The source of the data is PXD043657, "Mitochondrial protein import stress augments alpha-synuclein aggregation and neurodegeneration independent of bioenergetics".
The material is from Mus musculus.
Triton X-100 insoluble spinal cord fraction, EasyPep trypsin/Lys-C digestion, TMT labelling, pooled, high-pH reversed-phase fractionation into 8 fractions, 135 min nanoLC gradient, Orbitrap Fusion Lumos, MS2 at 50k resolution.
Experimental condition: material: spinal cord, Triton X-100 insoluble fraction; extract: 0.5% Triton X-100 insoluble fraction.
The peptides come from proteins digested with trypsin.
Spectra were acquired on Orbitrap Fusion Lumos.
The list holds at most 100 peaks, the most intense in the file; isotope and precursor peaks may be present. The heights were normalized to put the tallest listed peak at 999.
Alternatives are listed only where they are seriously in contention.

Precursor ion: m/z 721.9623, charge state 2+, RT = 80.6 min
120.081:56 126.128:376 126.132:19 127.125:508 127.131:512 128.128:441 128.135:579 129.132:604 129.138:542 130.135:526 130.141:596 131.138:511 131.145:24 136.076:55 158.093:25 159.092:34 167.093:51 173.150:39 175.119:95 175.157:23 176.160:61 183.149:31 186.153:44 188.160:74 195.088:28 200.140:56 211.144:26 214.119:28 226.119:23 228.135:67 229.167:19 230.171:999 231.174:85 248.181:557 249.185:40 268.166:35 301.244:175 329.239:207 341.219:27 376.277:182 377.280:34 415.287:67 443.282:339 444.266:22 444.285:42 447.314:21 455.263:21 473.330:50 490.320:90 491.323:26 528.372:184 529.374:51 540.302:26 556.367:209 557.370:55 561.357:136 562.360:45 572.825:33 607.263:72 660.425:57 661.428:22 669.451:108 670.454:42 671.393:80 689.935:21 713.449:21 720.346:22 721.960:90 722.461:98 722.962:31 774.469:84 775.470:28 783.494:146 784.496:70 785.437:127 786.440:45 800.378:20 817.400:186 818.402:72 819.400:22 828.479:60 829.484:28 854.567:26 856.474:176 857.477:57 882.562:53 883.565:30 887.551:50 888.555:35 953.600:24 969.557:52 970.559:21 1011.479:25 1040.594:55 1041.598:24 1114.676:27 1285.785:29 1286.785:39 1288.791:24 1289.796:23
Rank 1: [TMT6plex]-VNIINVANK[TMT6plex]
Estimated confidence: near certain, 99%
Calculated mass: 1441.9022 Da
Cleavages seen: 8 of 8
Protein's organism: Mus musculus
Precursor neutral mass: 1441.910 Da
Identified fragments:
ion	m/z
reporter ion	126.128
reporter ion	126.132
reporter ion	127.125
reporter ion	127.131
reporter ion	128.128
reporter ion	128.135
reporter ion	129.132
reporter ion	129.138
reporter ion	130.135
reporter ion	130.141
reporter ion	131.138
reporter ion	131.145
intact tag	230.171
intact tag 13C	231.174
a1	301.244
b1	329.239
NII internal	341.219
y1	376.277
y1 13C	377.280
a2	415.287
b2	443.282
b2 13C	444.285
NIIN internal	455.263
y2	490.320
y2 13C	491.323
a3	528.372
a3 13C	529.374
b3	556.367
b3 13C	557.370
y3	561.357
y3 13C	562.360
y4	660.425
y4 13C	661.428
b4	669.451
b4 13C	670.454
prec-NH3++	713.449
prec++	721.960
prec++ 13C	722.461
prec++ 13C2	722.962
y5	774.469
y5 13C	775.470
b5	783.494
b5 13C	784.496
a6	854.567
b6	882.562
b6 13C	883.565
y6	887.551
y6 13C	888.555
b7	953.600
y8	1114.676